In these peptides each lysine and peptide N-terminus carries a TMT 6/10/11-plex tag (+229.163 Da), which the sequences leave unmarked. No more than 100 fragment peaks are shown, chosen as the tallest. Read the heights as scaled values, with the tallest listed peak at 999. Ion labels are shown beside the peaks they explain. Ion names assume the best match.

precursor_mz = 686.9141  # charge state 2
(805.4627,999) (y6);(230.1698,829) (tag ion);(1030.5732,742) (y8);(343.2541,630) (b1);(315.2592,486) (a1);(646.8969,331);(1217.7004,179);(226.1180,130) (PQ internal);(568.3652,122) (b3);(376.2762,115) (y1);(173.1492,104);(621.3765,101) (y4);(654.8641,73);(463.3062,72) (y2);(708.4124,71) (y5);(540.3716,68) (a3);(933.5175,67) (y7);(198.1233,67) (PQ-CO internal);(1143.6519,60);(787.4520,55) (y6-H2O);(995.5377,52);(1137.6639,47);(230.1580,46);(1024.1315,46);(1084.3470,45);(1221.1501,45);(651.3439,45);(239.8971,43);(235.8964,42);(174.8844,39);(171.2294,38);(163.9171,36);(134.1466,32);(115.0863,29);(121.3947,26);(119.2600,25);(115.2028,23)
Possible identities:
1. LPQPSGTSK - secure, 99%
Mods: only the fixed ones | Formula: C55[13C]8H107N13[15N]2O18 | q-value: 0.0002 | Stretches of unproven order: G6-T7

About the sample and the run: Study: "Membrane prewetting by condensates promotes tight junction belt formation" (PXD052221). Source organism: Canis lupus familiaris. Sample conditions: strain: MDCK-II. Digestion enzyme: trypsin. Instrument used: Orbitrap Fusion Lumos.